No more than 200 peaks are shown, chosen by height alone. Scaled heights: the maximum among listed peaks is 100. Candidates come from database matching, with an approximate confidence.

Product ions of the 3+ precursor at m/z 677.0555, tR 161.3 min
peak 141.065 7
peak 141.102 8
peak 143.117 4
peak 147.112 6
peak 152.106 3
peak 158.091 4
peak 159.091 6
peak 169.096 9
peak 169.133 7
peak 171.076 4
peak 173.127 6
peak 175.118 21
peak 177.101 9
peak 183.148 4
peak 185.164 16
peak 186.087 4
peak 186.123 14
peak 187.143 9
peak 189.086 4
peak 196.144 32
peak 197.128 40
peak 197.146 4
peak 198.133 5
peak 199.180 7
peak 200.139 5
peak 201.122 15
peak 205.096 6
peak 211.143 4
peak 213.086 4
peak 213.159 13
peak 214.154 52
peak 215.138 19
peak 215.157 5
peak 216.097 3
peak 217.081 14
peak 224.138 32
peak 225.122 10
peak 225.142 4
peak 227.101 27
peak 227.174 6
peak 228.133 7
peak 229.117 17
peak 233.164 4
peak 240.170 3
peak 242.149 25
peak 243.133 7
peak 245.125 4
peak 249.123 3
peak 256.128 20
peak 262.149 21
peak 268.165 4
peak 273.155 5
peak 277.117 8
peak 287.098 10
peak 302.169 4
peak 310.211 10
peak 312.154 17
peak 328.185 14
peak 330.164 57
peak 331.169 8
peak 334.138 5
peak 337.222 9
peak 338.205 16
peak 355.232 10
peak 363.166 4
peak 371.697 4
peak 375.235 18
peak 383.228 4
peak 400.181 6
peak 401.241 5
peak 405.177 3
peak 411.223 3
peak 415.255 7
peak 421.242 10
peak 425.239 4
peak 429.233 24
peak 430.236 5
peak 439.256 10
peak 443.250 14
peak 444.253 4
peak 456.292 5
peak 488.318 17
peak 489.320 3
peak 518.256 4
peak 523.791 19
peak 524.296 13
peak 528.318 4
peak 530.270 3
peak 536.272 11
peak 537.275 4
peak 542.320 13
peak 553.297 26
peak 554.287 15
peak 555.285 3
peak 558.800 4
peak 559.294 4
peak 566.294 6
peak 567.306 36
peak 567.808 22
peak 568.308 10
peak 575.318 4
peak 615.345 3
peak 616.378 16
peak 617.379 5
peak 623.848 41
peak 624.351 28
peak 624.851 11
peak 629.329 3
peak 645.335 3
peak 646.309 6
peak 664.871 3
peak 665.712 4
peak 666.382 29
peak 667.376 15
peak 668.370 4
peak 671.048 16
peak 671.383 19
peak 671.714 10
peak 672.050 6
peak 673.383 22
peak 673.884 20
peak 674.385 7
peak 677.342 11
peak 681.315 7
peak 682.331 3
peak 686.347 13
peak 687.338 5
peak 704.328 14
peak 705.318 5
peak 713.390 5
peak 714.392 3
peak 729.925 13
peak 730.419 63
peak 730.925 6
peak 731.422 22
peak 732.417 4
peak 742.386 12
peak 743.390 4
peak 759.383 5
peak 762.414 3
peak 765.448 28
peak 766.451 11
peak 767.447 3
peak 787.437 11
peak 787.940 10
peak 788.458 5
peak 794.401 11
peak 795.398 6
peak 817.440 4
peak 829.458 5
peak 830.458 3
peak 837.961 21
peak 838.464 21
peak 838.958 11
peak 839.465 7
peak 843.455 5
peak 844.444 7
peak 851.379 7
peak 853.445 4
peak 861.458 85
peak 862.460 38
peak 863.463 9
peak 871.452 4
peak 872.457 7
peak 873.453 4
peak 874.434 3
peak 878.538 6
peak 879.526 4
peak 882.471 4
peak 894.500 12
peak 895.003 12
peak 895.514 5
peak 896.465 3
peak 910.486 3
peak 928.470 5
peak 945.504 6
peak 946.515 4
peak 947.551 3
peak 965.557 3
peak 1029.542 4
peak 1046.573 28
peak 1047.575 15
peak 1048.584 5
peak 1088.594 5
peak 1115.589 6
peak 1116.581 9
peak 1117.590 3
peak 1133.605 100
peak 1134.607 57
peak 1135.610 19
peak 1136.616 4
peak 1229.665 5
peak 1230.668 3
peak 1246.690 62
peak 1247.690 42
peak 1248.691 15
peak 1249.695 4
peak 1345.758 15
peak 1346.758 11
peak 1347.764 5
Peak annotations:
  175.118 y1 +R
  262.149 y2 +S
  375.235 y3 +L
  488.318 y4 +L
  616.378 y5 +Q
  730.419 y6 +N
  861.458 y7 +M
  1046.573 y8 +K[+57.0215]
  523.791 y8^2
  1133.605 y9 +S
  567.306 y9^2
  1246.690 y10 +I
  623.848 y10^2
  1345.758 y11 +V
  673.383 y11^2
  729.925 y12^2 +L
  787.437 y13^2 +D
  837.961 y14^2 +T
  894.500 y15^2 +I
  242.149 b2 +QL
  355.232 b3 +I
  158.091 y1-17
  245.125 y2-17
  713.390 y6-17
  843.455 y7-18
  1029.542 y8-17
  1115.589 y9-18
  1116.581 y9-17
  1229.665 y10-17
  664.871 y11-17^2
  224.138 b2-18
  225.122 b2-17
  337.222 b3-18
  338.205 b3-17
  439.256 b4-17
  553.297 b5-18
  666.382 b6-18
  765.448 b7-18
  878.538 b8-18
  965.557 b9-18
  762.414 b13-18^2
  214.154 a2
  671.048 parent-18^3
  173.127 int(IS-28)
  185.164 int(LV-28)
  187.143 int(IT-28)
  189.086 int(TD-28)
  197.128 int(IT-18)
  199.180 int(LI-28)
  201.122 int(IS)
  213.159 int(LV)
  215.138 int(IT)
  217.081 int(TD)
  227.174 int(LI)
  229.117 int(DL)
  273.155 int(SK[+57.0215])
  312.154 int(ITD-18)
  328.185 int(DLV)
  330.164 int(ITD)
  429.233 int(TDLV)
  443.250 int(LITD)
  198.133 int(IT-18) 13C
  215.157 a2 13C
  225.142 b2-18 13C
  331.169 int(ITD) 13C
  430.236 int(TDLV) 13C
  444.253 int(LITD) 13C
  489.320 y4 13C
  524.296 y8^2 13C
  567.808 y9^2 13C
  568.308 y9^2 13C2
  617.379 y5 13C
  624.351 y10^2 13C
  624.851 y10^2 13C2
  671.383 parent-18^3 13C
  671.714 parent-18^3 13C2
  672.050 parent-18^3 13C3
  673.884 y11^2 13C
  674.385 y11^2 13C2
  714.392 y6-17 13C
  731.422 y6 13C
  766.451 b7-18 13C
  767.447 b7-18 13C2
  787.940 y13^2 13C
  838.464 y14^2 13C
  862.460 y7 13C
  863.463 y7 13C2
  895.003 y15^2 13C
  1047.575 y8 13C
  1048.584 y8 13C2
  1117.590 y9-17 13C
  1134.607 y9 13C
  1135.610 y9 13C2
  1136.616 y9 13C3
  1230.668 y10-17 13C
  1247.690 y10 13C
  1248.691 y10 13C2
  1249.695 y10 13C3
  1346.758 y11 13C
  1347.764 y11 13C2
Candidate sequences:
1) QLITDLVISK[+57.0215]MNQLLSR (good, 90%)
Elemental formula: C88H157N25O27S; Theoretical neutral mass: 2028.1401 Da; Error: +2.2 ppm; Share of listed intensity explained: 73%; Bonds covered: 15 of 16; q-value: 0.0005; Species: Mus musculus; Observed mass: 2028.145 Da; Residues whose order the peaks leave open: Q1-L2

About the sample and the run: Material from Mus musculus was analysed. Recorded for this sample: genotype: wild type. Proteolytic enzyme: trypsin. The peptide ions were fragmented by HCD; the mass spectrometer was Q Exactive Plus.